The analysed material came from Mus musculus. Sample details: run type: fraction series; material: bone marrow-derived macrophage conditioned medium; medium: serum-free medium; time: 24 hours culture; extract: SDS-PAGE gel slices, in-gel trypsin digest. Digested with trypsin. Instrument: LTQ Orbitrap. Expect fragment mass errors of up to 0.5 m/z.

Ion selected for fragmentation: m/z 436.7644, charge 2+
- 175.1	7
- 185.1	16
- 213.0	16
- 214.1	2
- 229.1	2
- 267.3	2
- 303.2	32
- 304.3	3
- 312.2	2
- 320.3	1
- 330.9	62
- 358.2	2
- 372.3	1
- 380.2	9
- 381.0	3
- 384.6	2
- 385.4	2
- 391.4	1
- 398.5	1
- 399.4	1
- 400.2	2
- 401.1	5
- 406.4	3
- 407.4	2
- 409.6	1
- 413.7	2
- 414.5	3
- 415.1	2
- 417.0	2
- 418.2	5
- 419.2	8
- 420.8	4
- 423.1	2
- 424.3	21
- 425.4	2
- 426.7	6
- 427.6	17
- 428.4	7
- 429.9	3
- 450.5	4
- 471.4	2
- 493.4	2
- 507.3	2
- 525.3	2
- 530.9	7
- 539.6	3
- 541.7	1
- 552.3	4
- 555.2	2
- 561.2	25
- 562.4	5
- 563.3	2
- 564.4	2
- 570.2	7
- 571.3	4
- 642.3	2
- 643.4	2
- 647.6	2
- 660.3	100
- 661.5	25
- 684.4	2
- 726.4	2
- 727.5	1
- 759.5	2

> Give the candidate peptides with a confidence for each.
LVVEEKR
Confidence in the match: 95%
Competing matches: none

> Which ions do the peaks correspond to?
y1 = 175.1; a2 = 185.1; b2 = 213.0; y2 = 303.2; b3 = 312.2; y5++ = 330.9; y6++ = 380.2; y3-NH3 = 415.1; precursor-H2O++ = 427.6; b5-H2O = 552.3; y4 = 561.2; y4 13C = 562.4; b5 = 570.2; b5 13C = 571.3; y5 = 660.3; y5 13C = 661.5; y6 = 759.5

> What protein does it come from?
Properdin (Cfp, P11680), residues 442 to 448.

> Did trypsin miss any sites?
1, located after K6.